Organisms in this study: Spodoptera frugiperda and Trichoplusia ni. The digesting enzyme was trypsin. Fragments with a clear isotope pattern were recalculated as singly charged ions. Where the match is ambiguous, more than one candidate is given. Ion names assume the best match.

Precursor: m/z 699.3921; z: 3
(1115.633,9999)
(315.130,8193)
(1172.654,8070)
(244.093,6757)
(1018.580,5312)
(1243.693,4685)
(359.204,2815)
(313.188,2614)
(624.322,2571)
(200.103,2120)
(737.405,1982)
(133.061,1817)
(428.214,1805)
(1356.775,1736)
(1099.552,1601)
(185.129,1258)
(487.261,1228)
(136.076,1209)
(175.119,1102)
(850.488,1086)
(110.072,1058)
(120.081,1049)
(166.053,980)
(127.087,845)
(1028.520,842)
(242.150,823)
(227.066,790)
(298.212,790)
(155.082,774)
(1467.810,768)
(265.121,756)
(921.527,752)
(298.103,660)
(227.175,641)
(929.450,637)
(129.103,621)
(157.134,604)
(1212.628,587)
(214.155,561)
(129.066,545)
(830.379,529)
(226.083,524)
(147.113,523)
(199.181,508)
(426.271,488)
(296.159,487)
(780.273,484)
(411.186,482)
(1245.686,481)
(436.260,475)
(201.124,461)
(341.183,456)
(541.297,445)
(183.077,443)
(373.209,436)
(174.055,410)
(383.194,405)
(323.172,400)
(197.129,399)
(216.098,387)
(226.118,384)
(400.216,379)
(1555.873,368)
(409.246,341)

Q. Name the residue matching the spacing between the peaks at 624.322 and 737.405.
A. Subtraction gives 113.083, which matches the residue mass of leucine or isoleucine (L/I) (113.084).

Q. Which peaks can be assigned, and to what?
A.
175.119,y1
359.204,y3
487.261,y4
624.322,y5
737.405,y6
850.488,y7
921.527,y8
1018.580,y9
1115.633,y10
1172.654,y11
1243.693,y12
1356.775,y13
1555.873,y15
244.093,b2
315.130,b3
428.214,b4
541.297,b5
1467.810,y14-NH3
226.083,b2-H2O
227.066,b2-NH3
298.103,b3-NH3
411.186,b4-NH3
216.098,a2
400.216,a4
127.087,GP-CO internal
129.066,AG internal
155.082,GP internal
157.134,AL-CO internal
185.129,AL internal
199.181,LL-CO internal
200.103,QA internal
214.155,QL-CO internal
226.118,QP internal
227.175,LL internal
242.150,QL internal
298.212,ALL internal
313.188,QAL internal
323.172,AGPP internal
426.271,QALL internal
110.072,H immonium

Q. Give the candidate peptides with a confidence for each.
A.
1) DQALLAQLAGPPALLHQPSR | 0.99

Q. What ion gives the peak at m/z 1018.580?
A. Assignment for m/z 1018.580: y9, i.e. the last 9 residues (PALLHQPSR), charge 1+.

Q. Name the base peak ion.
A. Assignment for m/z 1115.633: y10, i.e. the last 10 residues (PPALLHQPSR), charge 1+.